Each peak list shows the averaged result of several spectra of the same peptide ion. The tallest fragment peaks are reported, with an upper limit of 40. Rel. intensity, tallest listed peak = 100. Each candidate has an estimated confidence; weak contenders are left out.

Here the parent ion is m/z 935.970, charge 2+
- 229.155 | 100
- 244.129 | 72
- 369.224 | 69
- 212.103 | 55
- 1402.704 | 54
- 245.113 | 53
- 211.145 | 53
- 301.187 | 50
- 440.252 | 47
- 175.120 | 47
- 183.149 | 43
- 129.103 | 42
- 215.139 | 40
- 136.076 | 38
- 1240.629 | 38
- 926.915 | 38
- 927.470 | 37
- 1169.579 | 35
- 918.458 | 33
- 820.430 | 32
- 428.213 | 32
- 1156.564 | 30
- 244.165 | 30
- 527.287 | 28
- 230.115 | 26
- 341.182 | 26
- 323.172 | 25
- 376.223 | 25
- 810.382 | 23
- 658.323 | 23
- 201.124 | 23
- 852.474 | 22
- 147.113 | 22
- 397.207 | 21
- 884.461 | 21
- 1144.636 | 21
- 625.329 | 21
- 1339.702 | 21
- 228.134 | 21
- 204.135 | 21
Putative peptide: KPDQPQTLDSDIMAVGR - probable, 90%
PTMs: none; Chemical formula: C78H131N23O28S; Theoretical neutral mass: 1869.9255 Da; Explained intensity: 15%; From protein: UTP--glucose-1-phosphate uridylyltransferase (galF, P0AAB6); Location: 198-214; Taxon: Escherichia coli; Order not shown by the fragments: K1-D3, P5-V15
Identified fragments: y_1+ = 175.120, b_3-H2O+ = 323.172, b_3+ = 341.182, b_15++ = 820.430, p-NH3++ = 927.470, y_13+ = 1402.704

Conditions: Source species: Escherichia coli. Fragmentation mode: HCD.